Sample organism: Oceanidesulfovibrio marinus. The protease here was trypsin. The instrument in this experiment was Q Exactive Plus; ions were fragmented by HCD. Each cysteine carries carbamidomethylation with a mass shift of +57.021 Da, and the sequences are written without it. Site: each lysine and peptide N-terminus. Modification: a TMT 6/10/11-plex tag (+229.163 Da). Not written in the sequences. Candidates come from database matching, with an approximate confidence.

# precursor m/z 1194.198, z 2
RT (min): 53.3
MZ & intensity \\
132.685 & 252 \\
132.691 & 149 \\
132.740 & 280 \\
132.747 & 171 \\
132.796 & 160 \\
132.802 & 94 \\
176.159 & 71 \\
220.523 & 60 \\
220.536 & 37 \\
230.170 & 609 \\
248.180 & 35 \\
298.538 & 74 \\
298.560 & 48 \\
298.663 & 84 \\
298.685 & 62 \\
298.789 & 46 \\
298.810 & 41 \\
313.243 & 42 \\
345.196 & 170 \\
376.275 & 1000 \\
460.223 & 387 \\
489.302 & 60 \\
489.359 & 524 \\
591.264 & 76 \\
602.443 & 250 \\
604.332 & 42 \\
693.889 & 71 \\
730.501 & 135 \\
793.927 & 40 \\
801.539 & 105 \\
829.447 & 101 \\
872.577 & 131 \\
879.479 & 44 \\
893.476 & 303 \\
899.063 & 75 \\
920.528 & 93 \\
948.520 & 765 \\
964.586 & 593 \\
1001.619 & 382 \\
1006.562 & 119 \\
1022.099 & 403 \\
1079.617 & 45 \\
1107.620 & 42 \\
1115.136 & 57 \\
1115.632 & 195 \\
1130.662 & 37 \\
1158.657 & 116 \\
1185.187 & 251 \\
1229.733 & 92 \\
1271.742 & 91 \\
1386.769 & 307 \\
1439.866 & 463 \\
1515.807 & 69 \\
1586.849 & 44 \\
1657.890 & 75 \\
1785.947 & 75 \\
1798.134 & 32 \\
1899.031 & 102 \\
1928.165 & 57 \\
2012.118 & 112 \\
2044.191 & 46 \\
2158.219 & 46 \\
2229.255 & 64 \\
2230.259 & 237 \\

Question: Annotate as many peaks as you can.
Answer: whole tag = 230.170 | b1 = 345.196 | y1 = 376.275 | b2 = 460.223 | int(MK) = 489.302 | y2 = 489.359 | b3 = 591.264 | y3 = 602.443 | int(DMK) = 604.332 | b8^2+ = 693.889 | y4 = 730.501 | b10^2+ = 793.927 | y5 = 801.539 | b11^2+ = 829.447 | y6 = 872.577 | b12^2+ = 893.476 | y12^2+ = 899.063 | a4 = 920.528 | b4 = 948.520 | y13^2+ = 964.586 | y7 = 1001.619 | b14^2+ = 1006.562 | y14^2+ = 1022.099 | a6 = 1130.662 | b6 = 1158.657 | prec-H2O^2+ = 1185.187 | y9 = 1229.733 | b7 = 1271.742 | b8 = 1386.769 | y11 = 1439.866 | b9 = 1515.807 | b10 = 1586.849 | b11 = 1657.890 | b12 = 1785.947 | b13 = 1899.031 | y13 = 1928.165 | b14 = 2012.118

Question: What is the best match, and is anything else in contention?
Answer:
  DDMKPILDEAAQIIK 99%

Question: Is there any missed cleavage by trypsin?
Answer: No missed sites.